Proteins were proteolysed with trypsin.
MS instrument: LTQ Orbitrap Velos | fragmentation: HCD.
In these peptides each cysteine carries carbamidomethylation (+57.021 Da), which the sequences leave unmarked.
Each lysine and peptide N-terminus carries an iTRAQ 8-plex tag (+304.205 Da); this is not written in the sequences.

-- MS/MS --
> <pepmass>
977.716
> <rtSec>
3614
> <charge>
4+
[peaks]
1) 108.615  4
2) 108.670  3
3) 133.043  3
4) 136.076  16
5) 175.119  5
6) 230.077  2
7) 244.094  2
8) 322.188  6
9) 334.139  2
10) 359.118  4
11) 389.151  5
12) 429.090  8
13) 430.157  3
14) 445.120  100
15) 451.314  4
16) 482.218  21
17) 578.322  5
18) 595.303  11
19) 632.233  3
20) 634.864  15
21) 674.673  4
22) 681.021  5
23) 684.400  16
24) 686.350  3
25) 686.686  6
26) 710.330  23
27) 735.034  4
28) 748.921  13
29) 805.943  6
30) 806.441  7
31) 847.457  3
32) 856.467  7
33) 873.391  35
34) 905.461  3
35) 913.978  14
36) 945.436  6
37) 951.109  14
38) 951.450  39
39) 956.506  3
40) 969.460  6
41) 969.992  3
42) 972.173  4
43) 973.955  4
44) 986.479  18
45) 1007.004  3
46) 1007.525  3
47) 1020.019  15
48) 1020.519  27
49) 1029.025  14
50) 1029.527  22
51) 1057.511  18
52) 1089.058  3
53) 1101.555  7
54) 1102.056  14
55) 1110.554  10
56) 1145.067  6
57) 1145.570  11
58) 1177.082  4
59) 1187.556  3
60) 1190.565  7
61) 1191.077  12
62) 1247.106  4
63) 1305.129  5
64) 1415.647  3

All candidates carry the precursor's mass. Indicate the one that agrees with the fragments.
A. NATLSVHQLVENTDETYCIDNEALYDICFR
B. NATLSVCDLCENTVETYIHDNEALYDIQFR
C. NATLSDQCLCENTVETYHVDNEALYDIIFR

Answer: A
Tally of matched b and y ions: 19 for A, 2 for B and 3 for C.

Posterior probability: 99%
Assignments: y1 = 175.119, y2 = 322.188, y3 = 482.218, y4 = 595.303, y5 = 710.330, y6 = 873.391, y7 = 986.479, y8 = 1057.511, b8(2+) = 578.322, b9(2+) = 634.864, b10(2+) = 684.400, b11(2+) = 748.921, b12(2+) = 805.943, b13(2+) = 856.467, b14(2+) = 913.978, b16(2+) = 1029.025, b17(2+) = 1110.554, b18(2+) = 1190.565, b19(2+) = 1247.106, y7-NH3 = 969.460, b13-H2O(2+) = 847.457, b14-NH3(2+) = 905.461, b15-NH3(2+) = 969.992, b16-H2O(2+) = 1020.019, b16-NH3(2+) = 1020.519, b17-H2O(2+) = 1101.555, b17-NH3(2+) = 1102.056, int DN = 230.077, int EN = 244.094, int DNE = 359.118, int CID = 389.151, int DNEA = 430.157, Imm-C(cam) = 133.043, Imm-Y = 136.076, b12(2+) 13C = 806.441, b16(2+) 13C = 1029.527, b18(2+) 13C = 1191.077